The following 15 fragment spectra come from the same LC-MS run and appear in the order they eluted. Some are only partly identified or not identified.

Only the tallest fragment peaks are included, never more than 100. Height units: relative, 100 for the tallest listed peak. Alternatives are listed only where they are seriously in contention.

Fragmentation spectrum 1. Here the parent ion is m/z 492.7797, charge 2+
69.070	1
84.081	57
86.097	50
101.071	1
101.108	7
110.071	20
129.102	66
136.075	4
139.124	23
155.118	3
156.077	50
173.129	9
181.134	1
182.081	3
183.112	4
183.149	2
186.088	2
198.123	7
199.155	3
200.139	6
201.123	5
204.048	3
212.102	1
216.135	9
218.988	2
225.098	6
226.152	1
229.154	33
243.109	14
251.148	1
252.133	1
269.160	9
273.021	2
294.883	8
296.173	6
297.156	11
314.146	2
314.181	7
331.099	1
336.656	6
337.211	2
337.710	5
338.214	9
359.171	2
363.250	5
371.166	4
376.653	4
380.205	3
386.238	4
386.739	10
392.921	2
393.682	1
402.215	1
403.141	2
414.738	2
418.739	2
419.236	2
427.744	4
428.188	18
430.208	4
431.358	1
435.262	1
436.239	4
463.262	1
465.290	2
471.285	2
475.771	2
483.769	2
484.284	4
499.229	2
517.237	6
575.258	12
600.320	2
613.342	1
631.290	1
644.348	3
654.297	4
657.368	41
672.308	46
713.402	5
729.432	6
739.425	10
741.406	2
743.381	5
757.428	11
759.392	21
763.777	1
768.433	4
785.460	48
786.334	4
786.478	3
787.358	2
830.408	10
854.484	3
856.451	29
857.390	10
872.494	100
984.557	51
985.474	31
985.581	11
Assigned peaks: none made
Shortlist: unknown
Observed mass: 983.545 Da
Some peaks fit a peptide that may have been co-isolated: KANPFGGASH (2+, m/z 493.25): y1 156.08, b2 200.14, y2 243.11, y3 314.15, b3 314.18, y4 371.17, y5 428.19, y6 575.26, y7 672.31, b8 743.38, y9 857.39

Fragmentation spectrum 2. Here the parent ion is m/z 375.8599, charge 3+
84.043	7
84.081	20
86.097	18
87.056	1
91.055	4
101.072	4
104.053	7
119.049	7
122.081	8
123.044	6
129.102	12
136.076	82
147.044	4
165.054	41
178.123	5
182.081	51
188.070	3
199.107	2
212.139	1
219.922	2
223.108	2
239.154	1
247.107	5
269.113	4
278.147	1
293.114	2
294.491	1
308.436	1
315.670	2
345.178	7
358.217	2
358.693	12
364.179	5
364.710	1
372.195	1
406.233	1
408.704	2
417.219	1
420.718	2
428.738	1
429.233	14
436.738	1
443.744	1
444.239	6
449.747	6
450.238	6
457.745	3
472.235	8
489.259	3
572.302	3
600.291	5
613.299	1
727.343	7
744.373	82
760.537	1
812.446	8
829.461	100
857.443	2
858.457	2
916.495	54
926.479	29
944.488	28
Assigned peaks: none made
Shortlist: not identified
Observed mass: 1124.558 Da

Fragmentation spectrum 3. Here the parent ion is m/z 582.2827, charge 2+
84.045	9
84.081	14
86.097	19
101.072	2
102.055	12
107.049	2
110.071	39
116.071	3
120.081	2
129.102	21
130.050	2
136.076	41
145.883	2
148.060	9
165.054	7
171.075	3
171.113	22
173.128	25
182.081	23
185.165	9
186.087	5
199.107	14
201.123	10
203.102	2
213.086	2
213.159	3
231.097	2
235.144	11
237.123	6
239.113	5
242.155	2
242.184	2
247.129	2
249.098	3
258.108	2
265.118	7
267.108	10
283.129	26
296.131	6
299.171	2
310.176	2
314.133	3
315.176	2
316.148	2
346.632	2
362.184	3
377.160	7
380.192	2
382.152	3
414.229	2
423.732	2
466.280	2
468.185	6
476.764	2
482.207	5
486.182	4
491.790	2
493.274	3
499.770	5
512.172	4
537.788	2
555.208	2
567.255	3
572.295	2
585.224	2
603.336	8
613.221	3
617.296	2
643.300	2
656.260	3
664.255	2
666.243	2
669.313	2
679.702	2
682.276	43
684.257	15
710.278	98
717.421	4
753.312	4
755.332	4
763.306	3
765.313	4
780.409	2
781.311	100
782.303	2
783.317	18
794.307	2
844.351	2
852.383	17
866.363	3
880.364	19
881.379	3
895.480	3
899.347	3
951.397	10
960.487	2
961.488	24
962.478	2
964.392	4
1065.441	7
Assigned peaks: none made
Shortlist: unassigned
Observed mass: 1162.551 Da
Some peaks fit a peptide that may have been co-isolated: PTDGDSHAVTY (2+, m/z 581.76): y1 182.08, b2 199.11, y2 283.13, b3 314.13, b5 486.18, b7 710.28, b8 781.31, y10 1065.44

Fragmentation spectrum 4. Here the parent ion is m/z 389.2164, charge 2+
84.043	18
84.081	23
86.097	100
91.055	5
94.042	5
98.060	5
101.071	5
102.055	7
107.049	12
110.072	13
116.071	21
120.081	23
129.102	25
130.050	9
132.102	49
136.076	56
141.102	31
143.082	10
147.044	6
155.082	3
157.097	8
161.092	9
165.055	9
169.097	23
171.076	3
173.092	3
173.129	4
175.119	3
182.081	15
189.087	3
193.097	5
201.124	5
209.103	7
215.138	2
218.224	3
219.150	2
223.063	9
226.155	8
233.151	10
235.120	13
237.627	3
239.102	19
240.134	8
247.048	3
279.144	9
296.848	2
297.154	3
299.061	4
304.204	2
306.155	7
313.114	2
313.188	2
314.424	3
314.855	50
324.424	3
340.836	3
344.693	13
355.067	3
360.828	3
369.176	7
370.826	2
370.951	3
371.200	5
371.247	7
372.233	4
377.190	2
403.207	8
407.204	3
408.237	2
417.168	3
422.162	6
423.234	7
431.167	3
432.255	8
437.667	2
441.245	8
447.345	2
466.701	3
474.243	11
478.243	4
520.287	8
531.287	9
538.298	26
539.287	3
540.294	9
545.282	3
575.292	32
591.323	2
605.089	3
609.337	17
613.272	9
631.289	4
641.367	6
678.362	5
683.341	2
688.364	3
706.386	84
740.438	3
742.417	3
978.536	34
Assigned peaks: y1 132.10, y2 233.15, y4 441.25, y5 538.30, y6 609.34, y7 706.39, b2 169.10, b3 240.13, b5 474.24, b5^2 237.63, b6 545.28, y2-H2O 215.14, y4-H2O 423.23, y5-H2O 520.29, y6-H2O 591.32, y7-H2O^2 344.69, a2 141.10, APH internal 306.16, APHA internal 377.19, PAPH internal 403.21, PHAT internal 407.20, PAPHAT internal 575.29, imm. L/I 86.10, imm. H 110.07
Shortlist:
1. APAPHATL (confidence 98%)
Calculated monoisotopic mass: 776.4181 Da
Error: +0.2 ppm
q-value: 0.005
Observed mass: 776.418 Da

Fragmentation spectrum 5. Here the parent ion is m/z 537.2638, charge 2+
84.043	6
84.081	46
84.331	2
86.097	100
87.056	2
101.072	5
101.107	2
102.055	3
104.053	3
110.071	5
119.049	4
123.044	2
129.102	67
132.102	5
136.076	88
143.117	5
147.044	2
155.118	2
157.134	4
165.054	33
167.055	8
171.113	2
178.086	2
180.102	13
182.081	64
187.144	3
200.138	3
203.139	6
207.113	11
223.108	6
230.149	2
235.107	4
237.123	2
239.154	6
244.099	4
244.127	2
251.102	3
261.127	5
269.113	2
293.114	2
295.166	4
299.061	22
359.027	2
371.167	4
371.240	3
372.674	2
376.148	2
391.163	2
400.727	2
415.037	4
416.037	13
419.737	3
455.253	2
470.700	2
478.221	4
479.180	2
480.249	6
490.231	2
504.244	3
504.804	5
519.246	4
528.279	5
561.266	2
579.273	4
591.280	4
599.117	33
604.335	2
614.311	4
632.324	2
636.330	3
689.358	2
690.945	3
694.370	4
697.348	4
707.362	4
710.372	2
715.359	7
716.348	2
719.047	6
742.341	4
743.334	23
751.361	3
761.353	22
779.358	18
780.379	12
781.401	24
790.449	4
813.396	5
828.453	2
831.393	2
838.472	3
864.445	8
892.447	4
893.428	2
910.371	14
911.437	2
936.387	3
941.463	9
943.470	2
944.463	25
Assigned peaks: y1 182.08, y2 295.17, y7 813.40, b2 261.13, b3 376.15, b4 504.24, b5 591.28, b7 779.36, b8 892.45, b6-CH4SO 614.31, b7-CH4SO 715.36, b7-H2O 761.35, a7 751.36, a8 864.45, M(+15.99)DK internal 391.16, imm. K-NH3 84.08, imm. L/I 86.10, imm. K 101.11, imm. M 104.05, imm. Y 136.08
Shortlist:
1. LM(+15.99)DKSSTIY (confidence 85%)
2. another sequence or form (confidence 15%)
Calculated monoisotopic mass: 1072.5111 Da
Error: +1.8 ppm
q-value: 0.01
Observed mass: 1072.513 Da

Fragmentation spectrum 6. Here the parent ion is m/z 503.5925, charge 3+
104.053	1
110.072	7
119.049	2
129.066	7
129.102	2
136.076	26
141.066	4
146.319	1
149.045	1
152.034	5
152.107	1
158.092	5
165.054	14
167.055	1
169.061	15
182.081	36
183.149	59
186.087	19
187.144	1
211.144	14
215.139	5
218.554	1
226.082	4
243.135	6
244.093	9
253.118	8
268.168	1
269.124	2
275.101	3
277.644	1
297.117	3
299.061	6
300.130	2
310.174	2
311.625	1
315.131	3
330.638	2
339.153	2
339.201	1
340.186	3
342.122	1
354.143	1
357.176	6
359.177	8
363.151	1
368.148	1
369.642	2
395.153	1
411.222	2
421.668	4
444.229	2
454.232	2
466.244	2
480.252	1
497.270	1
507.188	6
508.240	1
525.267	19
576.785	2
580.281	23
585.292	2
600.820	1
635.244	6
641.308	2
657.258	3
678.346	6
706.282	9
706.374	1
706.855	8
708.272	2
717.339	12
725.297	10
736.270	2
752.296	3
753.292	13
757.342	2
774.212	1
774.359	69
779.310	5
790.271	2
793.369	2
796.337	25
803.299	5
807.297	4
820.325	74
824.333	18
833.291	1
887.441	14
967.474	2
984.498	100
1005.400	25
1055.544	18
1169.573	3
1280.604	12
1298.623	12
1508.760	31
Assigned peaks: y1 182.08, y3 466.24, y4 580.28, y5 717.34, y5^2 359.18, y6 774.36, y7 887.44, y7^2 444.23, y8 984.50, y9 1055.54, y10 1169.57, y10^2 585.29, y11 1298.62, b2 211.14, b3 340.19, b4 454.23, b5 525.27, y6-NH3 757.34, y8-NH3 967.47, y10-NH3^2 576.79, y11-H2O 1280.60, y11-NH3^2 641.31, b5-NH3 508.24, a2 183.15, a5 497.27, parent 1508.76, NA-CO internal 158.09, NA internal 186.09, LE-CO internal 215.14, EN-H2O internal 226.08, LE internal 243.14, EN internal 244.09, PIG internal 268.17, ENA-H2O internal 297.12, ENA internal 315.13, APIG internal 339.20, LEN internal 357.18, imm. H 110.07, imm. Y 136.08
Shortlist:
1. PLENAPIGHNRQY (confidence 99%)
Calculated monoisotopic mass: 1507.7532 Da
Error: +1.7 ppm
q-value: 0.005
Observed mass: 1507.756 Da

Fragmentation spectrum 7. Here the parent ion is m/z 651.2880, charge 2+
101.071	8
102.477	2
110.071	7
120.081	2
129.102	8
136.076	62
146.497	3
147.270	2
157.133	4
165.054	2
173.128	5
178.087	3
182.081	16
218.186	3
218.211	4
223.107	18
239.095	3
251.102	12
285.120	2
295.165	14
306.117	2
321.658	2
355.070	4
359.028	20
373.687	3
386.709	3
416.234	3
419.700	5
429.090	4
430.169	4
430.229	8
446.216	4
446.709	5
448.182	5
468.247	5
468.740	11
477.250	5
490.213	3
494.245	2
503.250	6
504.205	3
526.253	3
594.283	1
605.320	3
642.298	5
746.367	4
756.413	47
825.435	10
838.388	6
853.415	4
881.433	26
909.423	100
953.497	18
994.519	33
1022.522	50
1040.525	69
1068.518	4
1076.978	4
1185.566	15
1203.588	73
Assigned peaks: none made
Shortlist: unidentified
Observed mass: 1300.561 Da

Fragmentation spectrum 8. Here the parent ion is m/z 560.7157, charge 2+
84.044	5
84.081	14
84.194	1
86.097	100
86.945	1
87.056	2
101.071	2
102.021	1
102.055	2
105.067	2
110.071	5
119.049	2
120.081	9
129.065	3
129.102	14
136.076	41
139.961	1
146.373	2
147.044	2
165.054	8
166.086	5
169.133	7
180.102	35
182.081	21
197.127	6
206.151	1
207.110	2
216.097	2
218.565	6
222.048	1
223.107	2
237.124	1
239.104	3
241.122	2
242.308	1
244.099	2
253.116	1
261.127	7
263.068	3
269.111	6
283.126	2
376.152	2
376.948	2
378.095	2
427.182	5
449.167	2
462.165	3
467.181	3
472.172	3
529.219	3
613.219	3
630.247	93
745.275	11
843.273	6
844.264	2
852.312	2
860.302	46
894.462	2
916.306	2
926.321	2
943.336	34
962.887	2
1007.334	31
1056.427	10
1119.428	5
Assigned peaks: none made
Shortlist: none found
Observed mass: 1119.417 Da

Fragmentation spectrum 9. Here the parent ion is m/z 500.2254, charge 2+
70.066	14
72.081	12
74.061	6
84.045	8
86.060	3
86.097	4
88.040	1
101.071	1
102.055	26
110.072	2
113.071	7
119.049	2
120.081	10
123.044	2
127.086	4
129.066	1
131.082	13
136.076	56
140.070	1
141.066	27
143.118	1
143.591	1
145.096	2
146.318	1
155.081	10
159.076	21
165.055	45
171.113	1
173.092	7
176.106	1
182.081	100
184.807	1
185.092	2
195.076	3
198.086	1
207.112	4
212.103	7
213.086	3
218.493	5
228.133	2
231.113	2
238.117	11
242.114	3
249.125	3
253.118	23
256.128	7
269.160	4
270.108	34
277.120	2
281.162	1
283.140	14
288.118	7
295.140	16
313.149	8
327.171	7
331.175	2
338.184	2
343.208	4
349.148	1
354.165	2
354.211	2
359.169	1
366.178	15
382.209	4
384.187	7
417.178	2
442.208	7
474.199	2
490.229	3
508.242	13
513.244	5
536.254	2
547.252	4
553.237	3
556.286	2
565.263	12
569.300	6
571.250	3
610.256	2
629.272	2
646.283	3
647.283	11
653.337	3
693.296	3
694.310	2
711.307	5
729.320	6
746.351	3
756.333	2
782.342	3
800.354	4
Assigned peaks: y1 182.08, y2 253.12, y3 354.17, y5 508.24, y6 565.26, b2 159.08, b3 288.12, b7 646.28, y5-H2O 490.23, y6-H2O 547.25, b2-H2O 141.07, b3-H2O 270.11, b4-H2O 417.18, b5-H2O 474.20, b6-H2O 571.25, b8-H2O 729.32, b9-H2O 800.35, a2 131.08, GP-CO internal 127.09, TA-CO internal 145.10, GP internal 155.08, TA internal 173.09, GPG internal 212.10, PGT-H2O internal 238.12, EF-CO internal 249.13, PGT internal 256.13, EF internal 277.12, GPGT internal 313.15, FGPG internal 359.17, imm. P 70.07, imm. T 74.06, imm. E-H2O 84.05, imm. E 102.06, imm. F 120.08, imm. Y 136.08
Shortlist:
1. GTEFGPGTAY (confidence 98%)
Calculated monoisotopic mass: 998.4345 Da
Error: +1.7 ppm
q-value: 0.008
Observed mass: 998.436 Da

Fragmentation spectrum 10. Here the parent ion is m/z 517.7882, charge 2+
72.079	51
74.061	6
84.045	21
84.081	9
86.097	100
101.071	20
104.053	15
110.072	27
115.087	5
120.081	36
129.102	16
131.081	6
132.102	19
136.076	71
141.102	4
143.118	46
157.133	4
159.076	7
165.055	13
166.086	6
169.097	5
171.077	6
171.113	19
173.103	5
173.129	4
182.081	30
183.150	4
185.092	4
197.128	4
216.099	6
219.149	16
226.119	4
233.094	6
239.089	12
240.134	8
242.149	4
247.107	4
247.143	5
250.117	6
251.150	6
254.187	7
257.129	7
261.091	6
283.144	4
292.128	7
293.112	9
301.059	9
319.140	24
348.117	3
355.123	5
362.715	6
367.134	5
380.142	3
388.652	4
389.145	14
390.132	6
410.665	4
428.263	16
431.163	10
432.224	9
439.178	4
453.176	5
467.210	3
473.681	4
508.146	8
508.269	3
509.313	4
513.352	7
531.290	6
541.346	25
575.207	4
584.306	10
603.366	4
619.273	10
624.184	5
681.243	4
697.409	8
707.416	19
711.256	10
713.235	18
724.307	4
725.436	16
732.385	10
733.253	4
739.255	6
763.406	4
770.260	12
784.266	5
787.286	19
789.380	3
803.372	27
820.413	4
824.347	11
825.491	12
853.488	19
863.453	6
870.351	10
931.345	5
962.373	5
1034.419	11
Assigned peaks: y1 182.08, y6 763.41, b2 159.08, b4 428.26, b5 541.35, b7 725.44, b8 853.49, y2-H2O 292.13, y2-NH3 293.11, y3-NH3 380.14, b7-H2O 707.42, a2 131.08, a5 513.35, a8 825.49, imm. Q-NH3 84.05, imm. L/I 86.10, imm. Q 101.07, imm. Y 136.08
Shortlist:
1. ASIRLPSQY (confidence 95%)
Calculated monoisotopic mass: 1033.5556 Da
Error: +6.0 ppm
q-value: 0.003
Observed mass: 1033.562 Da

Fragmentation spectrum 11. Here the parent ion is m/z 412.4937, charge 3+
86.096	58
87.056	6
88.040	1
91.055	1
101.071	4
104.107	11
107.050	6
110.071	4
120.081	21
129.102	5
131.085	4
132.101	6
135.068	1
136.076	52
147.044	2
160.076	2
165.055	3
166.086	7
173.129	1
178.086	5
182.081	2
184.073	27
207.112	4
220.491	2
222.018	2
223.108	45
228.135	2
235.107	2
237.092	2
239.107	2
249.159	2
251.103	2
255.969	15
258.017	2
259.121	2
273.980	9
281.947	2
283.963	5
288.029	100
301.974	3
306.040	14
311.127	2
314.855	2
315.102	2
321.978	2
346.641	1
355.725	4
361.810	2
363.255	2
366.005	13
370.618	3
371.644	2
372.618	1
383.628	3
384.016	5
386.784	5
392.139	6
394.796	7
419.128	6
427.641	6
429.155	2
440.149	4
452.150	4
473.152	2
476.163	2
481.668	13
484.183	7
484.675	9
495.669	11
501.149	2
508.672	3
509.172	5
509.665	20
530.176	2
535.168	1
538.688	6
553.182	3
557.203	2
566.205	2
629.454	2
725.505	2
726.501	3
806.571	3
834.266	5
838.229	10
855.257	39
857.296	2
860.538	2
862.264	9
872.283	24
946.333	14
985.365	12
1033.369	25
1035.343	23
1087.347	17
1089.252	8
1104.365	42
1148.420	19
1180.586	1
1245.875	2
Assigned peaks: none made
Shortlist: none found
Observed mass: 1234.459 Da

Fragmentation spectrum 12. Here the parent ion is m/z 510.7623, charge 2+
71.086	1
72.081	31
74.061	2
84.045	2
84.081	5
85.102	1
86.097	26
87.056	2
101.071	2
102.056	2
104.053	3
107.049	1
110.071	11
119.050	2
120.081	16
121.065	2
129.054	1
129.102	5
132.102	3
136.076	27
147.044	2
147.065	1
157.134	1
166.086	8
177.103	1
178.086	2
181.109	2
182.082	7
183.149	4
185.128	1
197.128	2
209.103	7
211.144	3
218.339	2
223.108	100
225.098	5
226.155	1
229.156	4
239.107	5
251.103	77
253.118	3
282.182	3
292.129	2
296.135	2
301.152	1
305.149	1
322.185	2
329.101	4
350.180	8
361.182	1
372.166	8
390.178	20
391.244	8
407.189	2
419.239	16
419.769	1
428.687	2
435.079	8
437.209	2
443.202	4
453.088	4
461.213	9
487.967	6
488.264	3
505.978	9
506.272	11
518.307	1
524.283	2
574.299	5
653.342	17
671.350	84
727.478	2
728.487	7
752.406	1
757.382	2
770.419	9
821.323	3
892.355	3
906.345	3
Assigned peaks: none made
Shortlist: no confident match
Observed mass: 1019.510 Da

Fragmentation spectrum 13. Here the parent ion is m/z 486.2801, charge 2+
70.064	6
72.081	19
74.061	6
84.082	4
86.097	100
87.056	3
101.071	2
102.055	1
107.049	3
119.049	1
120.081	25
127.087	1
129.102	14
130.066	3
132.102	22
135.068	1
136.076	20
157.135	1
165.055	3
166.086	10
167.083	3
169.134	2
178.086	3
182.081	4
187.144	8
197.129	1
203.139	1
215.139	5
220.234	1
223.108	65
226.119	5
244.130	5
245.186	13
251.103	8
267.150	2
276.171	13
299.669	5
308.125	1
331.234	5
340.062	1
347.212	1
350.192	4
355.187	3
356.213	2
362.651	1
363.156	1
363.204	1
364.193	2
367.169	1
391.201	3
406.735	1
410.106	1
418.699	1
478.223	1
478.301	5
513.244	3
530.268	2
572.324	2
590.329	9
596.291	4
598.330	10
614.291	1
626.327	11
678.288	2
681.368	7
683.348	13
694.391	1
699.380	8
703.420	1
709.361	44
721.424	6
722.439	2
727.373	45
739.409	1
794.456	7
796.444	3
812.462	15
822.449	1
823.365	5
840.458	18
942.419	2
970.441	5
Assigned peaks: y1 132.10, y2 245.19, b5 513.24, b6 626.33, b7 727.37, b7^2 364.19, b8 840.46, b7-H2O 709.36, b7-H2O^2 355.19, b8-H2O 822.45, a2 127.09, a6 598.33, a7 699.38, a8 812.46, IT-CO internal 187.14, IT-H2O internal 197.13, IT internal 215.14, imm. P 70.06, imm. T 74.06, imm. L/I 86.10
Shortlist:
1. GPRDSITLL (confidence 70%)
2. another sequence or form (confidence 30%)
Observed mass: 970.546 Da
Probably co-isolated: SYGSVFKAI (2+, m/z 486.26): y2 203.14, b2 251.10, b3 308.13, y3 331.23, y4 478.30, y7 721.42

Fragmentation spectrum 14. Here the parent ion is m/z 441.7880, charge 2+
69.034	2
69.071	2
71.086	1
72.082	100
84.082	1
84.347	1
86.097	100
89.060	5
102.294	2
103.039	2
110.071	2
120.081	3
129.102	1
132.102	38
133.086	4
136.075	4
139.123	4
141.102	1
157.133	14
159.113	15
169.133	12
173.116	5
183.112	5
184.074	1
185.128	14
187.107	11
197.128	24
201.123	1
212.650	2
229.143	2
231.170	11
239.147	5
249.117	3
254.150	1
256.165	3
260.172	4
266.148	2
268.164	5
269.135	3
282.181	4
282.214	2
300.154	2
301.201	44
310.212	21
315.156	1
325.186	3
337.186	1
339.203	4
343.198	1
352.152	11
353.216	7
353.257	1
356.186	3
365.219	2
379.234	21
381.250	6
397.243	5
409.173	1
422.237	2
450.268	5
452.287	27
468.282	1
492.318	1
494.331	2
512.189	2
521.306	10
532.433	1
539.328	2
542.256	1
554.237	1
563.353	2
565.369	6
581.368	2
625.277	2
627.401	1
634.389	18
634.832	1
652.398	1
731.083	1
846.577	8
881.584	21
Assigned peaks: y1 132.10, y2 231.17, y6 627.40, b2 185.13, b3 256.17, b4 353.22, b5 452.29, b6 565.37, b7 652.40, b7-H2O 634.39, a2 157.13, SV-CO internal 159.11, PV-CO internal 169.13, IS-H2O internal 183.11, SV internal 187.11, PV internal 197.13, IS internal 201.12, APV internal 268.16, PVI internal 310.21, AAPV internal 339.20, APVI internal 381.25, PVIS internal 397.24, imm. V 72.08, imm. L/I 86.10
Shortlist:
1. LAAPVISVL (confidence 95%)
Calculated monoisotopic mass: 881.5586 Da
Error: +3.2 ppm
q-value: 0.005
Observed mass: 881.561 Da

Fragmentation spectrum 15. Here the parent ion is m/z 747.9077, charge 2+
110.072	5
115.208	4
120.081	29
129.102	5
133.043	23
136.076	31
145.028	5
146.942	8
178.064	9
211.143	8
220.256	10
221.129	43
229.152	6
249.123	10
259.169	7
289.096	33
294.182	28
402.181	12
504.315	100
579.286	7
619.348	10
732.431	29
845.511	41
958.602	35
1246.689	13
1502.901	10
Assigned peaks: none made
Shortlist: no reliable match
Observed mass: 1493.801 Da

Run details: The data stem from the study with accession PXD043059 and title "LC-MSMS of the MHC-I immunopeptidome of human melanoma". Taxon: Homo sapiens. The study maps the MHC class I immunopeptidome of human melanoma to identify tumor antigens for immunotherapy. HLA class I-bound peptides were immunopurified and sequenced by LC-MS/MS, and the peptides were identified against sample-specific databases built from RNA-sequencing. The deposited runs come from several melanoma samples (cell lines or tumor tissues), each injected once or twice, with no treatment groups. Conditions of this sample: extract: MHC class I immunoprecipitated peptides. Enzyme: none (no digestion step). Instrument of acquisition: orbitrap.